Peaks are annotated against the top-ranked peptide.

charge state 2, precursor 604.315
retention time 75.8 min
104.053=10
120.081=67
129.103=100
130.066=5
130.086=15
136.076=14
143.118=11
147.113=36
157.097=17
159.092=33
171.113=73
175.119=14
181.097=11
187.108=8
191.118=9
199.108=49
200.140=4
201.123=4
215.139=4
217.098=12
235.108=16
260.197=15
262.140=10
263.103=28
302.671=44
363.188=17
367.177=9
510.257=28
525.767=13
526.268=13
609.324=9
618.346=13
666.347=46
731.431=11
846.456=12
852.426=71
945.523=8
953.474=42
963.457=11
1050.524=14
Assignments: 120.081 imm F; 129.103 y1-H2O; 130.086 y1-NH3; 147.113 y1; 235.108 a2; 260.197 y2; 263.103 b2; 618.346 y6; 731.431 y7; 846.456 y8; 945.523 y9
Candidates, best first: {"FDVDLTAADLK": "99%"}
Monoisotopic mass: 1206.6132 Da; Bonds covered: 6 of 10; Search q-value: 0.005; Measured neutral mass: 1206.615 Da; Order not shown by the fragments: F1-D2, T6-D9

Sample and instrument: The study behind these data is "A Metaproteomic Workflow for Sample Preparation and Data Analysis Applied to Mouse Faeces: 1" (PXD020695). enzyme=trypsin. Recorded with HCD fragmentation (instrument: Q Exactive HF).